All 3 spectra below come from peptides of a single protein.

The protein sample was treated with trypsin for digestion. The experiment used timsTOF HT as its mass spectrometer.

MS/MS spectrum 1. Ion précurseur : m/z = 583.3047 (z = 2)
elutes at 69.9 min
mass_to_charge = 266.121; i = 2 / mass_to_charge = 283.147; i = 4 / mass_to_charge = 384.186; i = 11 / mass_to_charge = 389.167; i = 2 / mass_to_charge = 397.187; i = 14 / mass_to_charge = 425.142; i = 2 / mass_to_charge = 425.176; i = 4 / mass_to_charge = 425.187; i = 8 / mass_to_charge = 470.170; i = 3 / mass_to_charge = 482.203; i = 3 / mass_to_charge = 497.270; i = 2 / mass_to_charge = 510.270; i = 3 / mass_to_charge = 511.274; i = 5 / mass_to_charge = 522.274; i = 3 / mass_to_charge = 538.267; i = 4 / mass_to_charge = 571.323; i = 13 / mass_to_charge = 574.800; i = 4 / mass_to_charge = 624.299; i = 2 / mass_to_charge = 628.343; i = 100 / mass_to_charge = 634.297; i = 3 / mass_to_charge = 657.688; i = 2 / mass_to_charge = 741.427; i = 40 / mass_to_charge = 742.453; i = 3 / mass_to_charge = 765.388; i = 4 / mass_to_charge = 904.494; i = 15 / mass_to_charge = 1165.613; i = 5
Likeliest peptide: GGFYIGGLPER
Confidence: secure, 99%
Other candidates: none found
Explained peaks:
| m/z | ion |
|---|---|
| 384.186 | y3-NH3 |
| 397.187 | a4 |
| 425.187 | b4 |
| 497.270 | y4-NH3 |
| 510.270 | a5 |
| 538.267 | b5 |
| 571.323 | y5 |
| 574.800 | parent-NH3++ |
| 628.343 | y6 |
| 634.297 | b7-H2O |
| 741.427 | y7 |
| 765.388 | b8 |
| 904.494 | y8 |

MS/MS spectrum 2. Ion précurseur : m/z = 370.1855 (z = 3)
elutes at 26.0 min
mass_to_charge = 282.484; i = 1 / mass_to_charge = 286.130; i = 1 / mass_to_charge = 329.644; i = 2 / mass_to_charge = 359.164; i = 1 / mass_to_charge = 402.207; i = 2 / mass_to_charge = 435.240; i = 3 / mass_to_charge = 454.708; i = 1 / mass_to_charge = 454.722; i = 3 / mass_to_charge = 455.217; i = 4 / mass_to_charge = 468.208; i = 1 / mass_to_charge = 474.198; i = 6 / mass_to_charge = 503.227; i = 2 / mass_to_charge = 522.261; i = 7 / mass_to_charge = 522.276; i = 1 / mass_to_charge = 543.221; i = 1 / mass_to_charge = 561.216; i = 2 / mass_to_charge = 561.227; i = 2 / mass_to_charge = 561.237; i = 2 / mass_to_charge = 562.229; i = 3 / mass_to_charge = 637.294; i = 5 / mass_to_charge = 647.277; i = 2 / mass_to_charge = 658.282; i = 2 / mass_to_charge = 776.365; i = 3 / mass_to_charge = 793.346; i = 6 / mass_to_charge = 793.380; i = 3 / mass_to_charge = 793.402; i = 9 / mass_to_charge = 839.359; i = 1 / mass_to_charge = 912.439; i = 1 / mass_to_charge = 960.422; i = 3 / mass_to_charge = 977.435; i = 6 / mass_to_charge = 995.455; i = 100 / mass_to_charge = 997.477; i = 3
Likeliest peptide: ISDRDSPYR
Confidence: secure, 99%
Other candidates: none found
Explained peaks:
| m/z | ion |
|---|---|
| 359.164 | internal-SDR |
| 435.240 | y3 |
| 454.708 | y7++ |
| 455.217 | b4-NH3 |
| 522.261 | y4 |
| 637.294 | y5 |
| 776.365 | y6-NH3 |
| 793.402 | y6 |
| 977.435 | y8-H2O |
| 995.455 | y8 |

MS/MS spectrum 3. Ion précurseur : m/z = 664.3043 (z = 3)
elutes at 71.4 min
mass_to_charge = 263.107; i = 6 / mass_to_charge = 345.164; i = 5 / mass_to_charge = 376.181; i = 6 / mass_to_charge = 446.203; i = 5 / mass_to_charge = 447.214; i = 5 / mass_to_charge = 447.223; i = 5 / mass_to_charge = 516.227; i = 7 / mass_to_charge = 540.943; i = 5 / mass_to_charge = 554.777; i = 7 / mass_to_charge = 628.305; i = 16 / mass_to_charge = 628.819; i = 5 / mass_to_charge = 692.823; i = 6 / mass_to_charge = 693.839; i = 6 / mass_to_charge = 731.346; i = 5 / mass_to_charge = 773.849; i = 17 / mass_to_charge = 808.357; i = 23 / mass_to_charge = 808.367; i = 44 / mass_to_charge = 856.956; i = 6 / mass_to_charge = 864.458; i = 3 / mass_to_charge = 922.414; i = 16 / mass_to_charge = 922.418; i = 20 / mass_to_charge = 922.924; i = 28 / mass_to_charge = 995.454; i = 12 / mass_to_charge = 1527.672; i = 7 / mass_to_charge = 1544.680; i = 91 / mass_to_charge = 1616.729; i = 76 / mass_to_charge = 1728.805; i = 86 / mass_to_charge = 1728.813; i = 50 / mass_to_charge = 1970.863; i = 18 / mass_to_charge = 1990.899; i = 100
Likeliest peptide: FDIAC[+57.0215]EFISDRDSPYR
Confidence: secure, 99%
Other candidates: none found
Explained peaks:
| m/z | ion |
|---|---|
| 263.107 | b2 |
| 376.181 | b3 |
| 446.203 | y7-NH3++ |
| 447.223 | b4 |
| 554.777 | y9++ |
| 628.305 | y10++ |
| 692.823 | y11++ |
| 808.367 | y13++ |
| 922.418 | y15++ |
| 922.924 | y15++ 13C |
| 995.454 | y8 |
| 1527.672 | y12-NH3 |
| 1544.680 | y12 |
| 1728.805 | y14 |
| 1990.899 | parent |

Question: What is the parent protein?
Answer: Uncharacterized protein (A0A6M4BD11, Pseudomonas phage).

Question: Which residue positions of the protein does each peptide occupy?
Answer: FDIACEFISDRDSPYR (31-46), ISDRDSPYR (38-46), GGFYIGGLPER (134-144).

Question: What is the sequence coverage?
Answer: Covered: 27 of 155 residues = 17%.